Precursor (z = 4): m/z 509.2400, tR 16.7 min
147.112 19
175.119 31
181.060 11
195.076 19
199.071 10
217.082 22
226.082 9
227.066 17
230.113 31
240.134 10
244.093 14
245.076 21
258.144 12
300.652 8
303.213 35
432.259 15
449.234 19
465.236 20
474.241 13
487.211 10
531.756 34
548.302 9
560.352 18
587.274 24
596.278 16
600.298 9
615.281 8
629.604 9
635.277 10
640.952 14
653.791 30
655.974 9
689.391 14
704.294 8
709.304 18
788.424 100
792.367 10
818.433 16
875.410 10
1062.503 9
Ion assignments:
y1: 175.119
internal DE-CO: 217.082
internal DE-H2O: 227.066
internal EK-H2O: 240.134
internal DQ: 244.093
internal DE: 245.076
internal EK: 258.144
b5++: 300.652
y2: 303.213
y3: 432.259
y7-H2O++: 465.236
y7++: 474.241
internal KDQD: 487.211
y8++: 531.756
y4: 560.352
y9-H2O++: 587.274
y9++: 596.278
b5: 600.298
y15+++: 640.952
y10++: 653.791
y5: 689.391
y11-NH3++: 709.304
y6: 818.433
y8: 1062.503
Best candidate: LKDQDQDEDEEEKEKR 0.90
Calculated mass: 2032.9185 Da
Precursor error: +6.1 ppm
Order taken from the database: K2-D5

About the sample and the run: The sample was sourced from Homo sapiens. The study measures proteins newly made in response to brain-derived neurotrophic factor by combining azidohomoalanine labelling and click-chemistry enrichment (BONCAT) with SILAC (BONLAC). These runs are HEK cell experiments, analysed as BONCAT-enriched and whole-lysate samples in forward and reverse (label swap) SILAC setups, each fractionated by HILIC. Recorded for this sample: material: cultured cells; fraction: HILIC fraction 14. Protease for the digest: trypsin. Fragmentation = HCD.